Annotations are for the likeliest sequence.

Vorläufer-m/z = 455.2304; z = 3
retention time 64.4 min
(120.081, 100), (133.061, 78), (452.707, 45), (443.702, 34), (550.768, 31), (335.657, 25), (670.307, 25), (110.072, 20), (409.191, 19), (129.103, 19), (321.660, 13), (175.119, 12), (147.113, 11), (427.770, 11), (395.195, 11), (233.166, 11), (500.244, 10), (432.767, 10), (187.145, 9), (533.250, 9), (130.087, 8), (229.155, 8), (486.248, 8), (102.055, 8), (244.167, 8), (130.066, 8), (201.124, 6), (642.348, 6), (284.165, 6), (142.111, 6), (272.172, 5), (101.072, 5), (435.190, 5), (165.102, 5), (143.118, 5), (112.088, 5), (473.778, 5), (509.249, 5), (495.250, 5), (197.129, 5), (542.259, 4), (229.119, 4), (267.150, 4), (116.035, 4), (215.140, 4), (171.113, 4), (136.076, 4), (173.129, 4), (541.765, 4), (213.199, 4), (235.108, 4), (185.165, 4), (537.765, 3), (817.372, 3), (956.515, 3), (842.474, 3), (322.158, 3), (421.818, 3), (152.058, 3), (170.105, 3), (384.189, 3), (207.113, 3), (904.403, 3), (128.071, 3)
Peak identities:
y1 +N	133.061
b4	533.250
b5 +H	670.307
b5^2	335.657
b6 +F	817.372
b6^2	409.191
b7 +S	904.403
b7^2	452.707
b8^2 +L	509.249
y1-NH3	116.035
y2-NH3	229.119
b7-H2O^2	443.702
b8-H2O^2	500.244
b9-H2O^2	550.768
internal-SL-CO	173.129
internal-LT-CO	187.145
internal-LT-H2O	197.129
internal-SL	201.124
internal-FS-CO	207.113
internal-LT	215.140
internal-FS	235.108
immonium H	110.072
immonium R-NH3	112.088
immonium F	120.081
Peptide call: DRFNHFSLTLN (prob. 98%)
Modifications: none
Error: +1.0 ppm
Intensity explained: 64%
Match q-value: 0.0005
Source protein: Glucose-6-phosphate isomerase (GPI, P06744)
Location: 35-45
Organism: Homo sapiens
Observed mass: 1362.669 Da
Stretches of unproven order: D1-N4, T9-L10

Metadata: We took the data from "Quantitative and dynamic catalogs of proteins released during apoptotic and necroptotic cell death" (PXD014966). Material from Homo sapiens was analysed. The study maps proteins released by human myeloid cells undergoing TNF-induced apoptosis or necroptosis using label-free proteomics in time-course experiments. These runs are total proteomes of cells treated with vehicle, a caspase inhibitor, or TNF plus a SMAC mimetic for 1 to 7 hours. Sample details: treatment: vehicle (DMSO); time: 7 h; method: label-free. Digestion protease: trypsin. Fragmented using HCD.